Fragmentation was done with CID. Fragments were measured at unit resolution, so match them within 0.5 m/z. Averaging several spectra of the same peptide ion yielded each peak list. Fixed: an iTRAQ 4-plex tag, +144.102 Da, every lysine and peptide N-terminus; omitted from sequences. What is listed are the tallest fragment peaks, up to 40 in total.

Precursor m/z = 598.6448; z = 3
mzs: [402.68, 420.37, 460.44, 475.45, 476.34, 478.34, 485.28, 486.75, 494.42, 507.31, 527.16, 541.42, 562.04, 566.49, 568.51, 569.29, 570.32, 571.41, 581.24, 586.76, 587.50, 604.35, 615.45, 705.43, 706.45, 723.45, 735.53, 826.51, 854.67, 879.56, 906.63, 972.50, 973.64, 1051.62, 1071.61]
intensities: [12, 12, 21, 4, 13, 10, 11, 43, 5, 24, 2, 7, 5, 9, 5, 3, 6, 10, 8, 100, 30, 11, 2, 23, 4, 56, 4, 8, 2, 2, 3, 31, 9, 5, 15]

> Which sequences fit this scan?
GYISPYFVTDSEK - 99%

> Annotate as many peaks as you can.
420.37 = y2, 507.31 = y3, 723.45 = y5, 485.28 = y7++, 615.45 = y9++, 478.34 = b3, 972.50 = b7, 486.75 = b7++, 1071.61 = b8, 586.76 = b9++, 604.35 = y4-H2O, 705.43 = y5-H2O, 476.34 = y7-H2O++, 706.45 = y5-H2O isotope, 973.64 = b7 isotope

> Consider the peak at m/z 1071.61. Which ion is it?
The ion observed at m/z 1071.61 is b8. It represents the first 8 residues (GYISPYFV), charge 1+.